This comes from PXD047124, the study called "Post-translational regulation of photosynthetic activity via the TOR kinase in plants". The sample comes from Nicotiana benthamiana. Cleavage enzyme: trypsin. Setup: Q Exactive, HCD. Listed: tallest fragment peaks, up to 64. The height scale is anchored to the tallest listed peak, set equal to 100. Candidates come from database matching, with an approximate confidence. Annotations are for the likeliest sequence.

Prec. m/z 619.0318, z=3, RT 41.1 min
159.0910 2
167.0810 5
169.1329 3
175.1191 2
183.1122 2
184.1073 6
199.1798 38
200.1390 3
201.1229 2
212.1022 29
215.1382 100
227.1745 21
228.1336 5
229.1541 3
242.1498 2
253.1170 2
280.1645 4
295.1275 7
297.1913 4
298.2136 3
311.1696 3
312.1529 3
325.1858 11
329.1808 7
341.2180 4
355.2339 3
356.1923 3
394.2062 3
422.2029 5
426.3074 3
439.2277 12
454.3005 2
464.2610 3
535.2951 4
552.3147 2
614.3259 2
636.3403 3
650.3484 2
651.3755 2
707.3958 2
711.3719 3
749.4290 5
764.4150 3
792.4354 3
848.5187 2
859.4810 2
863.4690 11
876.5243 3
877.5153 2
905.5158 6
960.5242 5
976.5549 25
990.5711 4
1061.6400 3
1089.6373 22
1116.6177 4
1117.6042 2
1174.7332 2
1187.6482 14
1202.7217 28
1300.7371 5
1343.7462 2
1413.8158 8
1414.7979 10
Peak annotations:
mz,ion
215.1382,y2
329.1808,y3
1116.6177,y11
1187.6482,y12
1300.7371,y13
227.1745,b2
298.2136,b3
355.2339,b4
454.3005,b5
876.5243,b9
990.5711,b11
1089.6373,b12
1202.7217,b13
1413.8158,b15
311.1696,y3-H2O
312.1529,y3-NH3
199.1798,a2
426.3074,a5
1061.6400,a12
1174.7332,a13
183.1122,VT-H2O internal
184.1073,PN-CO internal
200.1390,NI-CO internal
201.1229,VT internal
212.1022,PN internal
228.1336,NI internal
242.1498,LAG internal
325.1858,LPN internal
341.2180,LAGV internal
439.2277,PNIN internal
Leading candidate: LLAGVTIAHGGVLPNINPV [0.99]
Elemental formula: C85H143N23O23; Theoretical neutral mass: 1854.0727 Da; Matched intensity: 71%; Cleavages seen: 14 of 18